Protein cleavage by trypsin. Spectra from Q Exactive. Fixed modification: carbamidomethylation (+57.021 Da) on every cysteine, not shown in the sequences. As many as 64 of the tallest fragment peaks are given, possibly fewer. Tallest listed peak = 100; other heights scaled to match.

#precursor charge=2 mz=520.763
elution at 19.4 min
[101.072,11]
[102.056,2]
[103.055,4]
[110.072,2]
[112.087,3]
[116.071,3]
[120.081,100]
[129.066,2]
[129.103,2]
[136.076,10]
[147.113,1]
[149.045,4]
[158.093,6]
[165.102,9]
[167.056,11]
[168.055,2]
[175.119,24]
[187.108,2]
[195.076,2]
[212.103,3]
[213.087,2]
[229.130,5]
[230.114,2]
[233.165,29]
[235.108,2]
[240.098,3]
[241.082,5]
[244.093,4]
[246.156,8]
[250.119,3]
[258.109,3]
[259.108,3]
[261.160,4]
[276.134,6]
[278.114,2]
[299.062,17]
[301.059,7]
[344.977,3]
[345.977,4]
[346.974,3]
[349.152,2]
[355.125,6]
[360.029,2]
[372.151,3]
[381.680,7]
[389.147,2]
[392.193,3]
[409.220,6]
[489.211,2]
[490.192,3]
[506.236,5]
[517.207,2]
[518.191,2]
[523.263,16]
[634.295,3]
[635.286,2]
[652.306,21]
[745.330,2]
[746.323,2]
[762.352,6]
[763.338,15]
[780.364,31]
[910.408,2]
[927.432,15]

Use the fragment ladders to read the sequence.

The precursor ion at m/z 520.763 carries charge 2+, so its neutral mass is 1039.511 Da.

y series read C-terminus first; origin at water plus a proton (19.018):
y1 175.119: +156.101 = R
y2 246.156: +71.037 = A
y3 409.220: +163.064 = Y
y4 523.263: +114.043 = N
y5 652.306: +129.043 = E
y6 780.364: +128.058 = Q
y7 927.432: +147.068 = F
Last y -> MH+ (whole peptide): 113.09 = L/I

IFQENYAR is the matched peptide, and its calculated mass is 1039.509 Da. These steps cannot tell L from I.

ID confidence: 0.99
Annotation: [(101.072, "imm. Q"), (102.056, "imm. E"), (112.087, "imm. R-NH3"), (120.081, "imm. F"), (136.076, "imm. Y"), (158.093, "y1-NH3+"), (175.119, "y1+"), (229.130, "y2-NH3+"), (230.114, "int(QE-CO)"), (233.165, "a2+"), (235.108, "int(YA)"), (240.098, "int(QE-H2O)"), (244.093, "int(EN)"), (246.156, "y2+"), (250.119, "int(NY-CO)"), (258.109, "int(QE)"), (261.160, "b2+"), (276.134, "int(FQ)"), (278.114, "int(NY)"), (349.152, "int(NYA)"), (372.151, "int(QEN)"), (381.680, "y6-H2O++"), (392.193, "y3-NH3+"), (409.220, "y3+"), (506.236, "y4-NH3+"), (523.263, "y4+"), (634.295, "y5-H2O+"), (652.306, "y5+"), (762.352, "y6-H2O+"), (763.338, "y6-NH3+"), (780.364, "y6+"), (910.408, "y7-NH3+"), (927.432, "y7+")]